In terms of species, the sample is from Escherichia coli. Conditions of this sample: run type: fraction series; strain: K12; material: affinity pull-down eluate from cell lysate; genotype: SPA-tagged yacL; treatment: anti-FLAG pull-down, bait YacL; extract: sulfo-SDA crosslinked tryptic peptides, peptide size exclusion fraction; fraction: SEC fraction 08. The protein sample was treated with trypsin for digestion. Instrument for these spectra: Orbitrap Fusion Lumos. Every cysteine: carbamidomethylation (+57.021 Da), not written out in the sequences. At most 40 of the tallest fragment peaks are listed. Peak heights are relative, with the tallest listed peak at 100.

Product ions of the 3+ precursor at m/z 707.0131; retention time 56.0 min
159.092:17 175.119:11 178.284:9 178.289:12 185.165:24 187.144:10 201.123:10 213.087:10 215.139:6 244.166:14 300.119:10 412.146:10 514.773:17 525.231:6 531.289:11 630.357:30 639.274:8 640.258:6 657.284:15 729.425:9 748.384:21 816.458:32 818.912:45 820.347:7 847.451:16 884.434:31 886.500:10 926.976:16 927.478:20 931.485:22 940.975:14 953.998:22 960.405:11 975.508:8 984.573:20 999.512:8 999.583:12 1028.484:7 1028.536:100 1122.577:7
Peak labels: y1 +R 175.119 | y4 +EQV 531.289 | y5 +V 630.357 | y6 +V 729.425 | y7 +S 816.458 | y8 +D 931.485 | y9 +P 1028.536 | y9^2+ 514.773 | b6 657.284 | b7 +Y 820.347 | b4-NH3 412.146 | b5-NH3 525.231 | b6-H2O 639.274 | b6-NH3 640.258 | b9-H2O 960.405 | SL internal 201.123 | PD internal 213.087 | PDS internal 300.119
Proposed sequence: QANDLDYASLPDSVVEQVR
Match confidence: 99%
Elemental formula: C90H143N25O34 | Bonds covered: 9 of 18 | Taxon: Escherichia coli | Observed mass: 2118.017 Da | Order not shown by the fragments: Q1-D6, A8-L10, E16-V18
Probably mixed in: KVTVSNLSGIFQVTEETIR (3+, m/z 707.72): y6 748.384 | y7 847.451 | b9 886.500 | y8 975.508 | b10 999.583 | y9 1122.577